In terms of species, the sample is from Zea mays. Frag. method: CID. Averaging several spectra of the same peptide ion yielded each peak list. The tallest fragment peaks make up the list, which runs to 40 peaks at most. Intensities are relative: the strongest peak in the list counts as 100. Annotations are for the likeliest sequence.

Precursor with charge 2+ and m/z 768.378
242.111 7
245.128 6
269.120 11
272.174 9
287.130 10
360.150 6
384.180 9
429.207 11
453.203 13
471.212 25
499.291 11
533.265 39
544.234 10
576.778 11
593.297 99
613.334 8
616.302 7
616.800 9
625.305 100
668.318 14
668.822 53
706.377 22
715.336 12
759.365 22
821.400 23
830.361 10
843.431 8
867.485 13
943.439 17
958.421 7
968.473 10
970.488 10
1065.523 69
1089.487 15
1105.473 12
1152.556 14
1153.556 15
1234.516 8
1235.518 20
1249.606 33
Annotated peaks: 593.297 is y5+; 706.377 is y6+ +I; 821.400 is y7+ +D; 968.473 is y8+ +F; 1065.523 is y9+ +P; 533.265 is y9++; 1152.556 is y10+ +S; 576.778 is y10++; 1249.606 is y11+ +P; 625.305 is y11++; 668.822 is y12++ +S; 287.130 is b4+; 384.180 is b5+ +P; 471.212 is b6+ +S; 715.336 is b8+ +PF; 830.361 is b9+ +D; 943.439 is b10+ +I; 616.302 is y11-H2O++; 616.800 is y11-NH3++; 269.120 is b4-H2O+; 453.203 is b6-H2O+; 759.365 is precursor-H2O++; 245.128 is int(PF); 360.150 is int(PFD); 429.207 is int(PSPF); 544.234 is int(PSPFD); 1153.556 is y10+ 13C
Candidate: AGASPSPFDIPASYR, 0.99
Explained intensity: 82%
Cleavages seen: 8 of 14